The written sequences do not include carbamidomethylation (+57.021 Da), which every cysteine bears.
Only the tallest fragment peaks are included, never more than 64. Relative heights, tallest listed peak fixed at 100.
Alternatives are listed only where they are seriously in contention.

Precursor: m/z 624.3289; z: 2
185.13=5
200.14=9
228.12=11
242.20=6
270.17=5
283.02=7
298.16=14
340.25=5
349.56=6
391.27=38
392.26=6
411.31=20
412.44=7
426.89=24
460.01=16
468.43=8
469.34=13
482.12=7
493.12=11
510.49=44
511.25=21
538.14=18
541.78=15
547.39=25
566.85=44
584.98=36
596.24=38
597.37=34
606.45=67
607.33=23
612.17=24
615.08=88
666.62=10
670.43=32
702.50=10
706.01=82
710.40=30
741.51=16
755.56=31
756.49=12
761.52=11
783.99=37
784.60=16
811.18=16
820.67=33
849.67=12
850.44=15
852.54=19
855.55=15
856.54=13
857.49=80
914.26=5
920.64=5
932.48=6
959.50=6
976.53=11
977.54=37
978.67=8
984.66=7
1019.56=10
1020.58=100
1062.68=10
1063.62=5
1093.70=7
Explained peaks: y3 +NAK(+8.01) (340.25) | y4 +E (469.34) | y5 +Q (597.37) | y6 +L (710.40) | y7 +F (857.49) | y8 +Y (1020.58) | b2 +NL (228.12) | b3 +Y (391.27) | b9 (1093.70) | b6-H2O (761.52) | a2 (200.14) | precursor-H2O^2 (615.08) | b3 M+1 (392.26)
Interpretation: NLYFLQENAK(+8.01) (very high)
Theoretical neutral mass: 1246.6437 Da
Share of listed intensity explained: 31%
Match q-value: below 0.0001
Organism: Staphylococcus aureus
Precursor neutral mass: 1246.643 Da
Order taken from the database: N1-L2, N8-A9

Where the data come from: Species of origin: Staphylococcus aureus subsp. aureus str. Newman. The sample: strain: Newman; material: cells; medium: chemically defined medium without methionine; treatment: methionine addition after methionine deprivation; dose: 10 mM methionine. Digestion of the proteins employed trypsin. Fragments were measured at unit resolution, so match them within 0.5 m/z.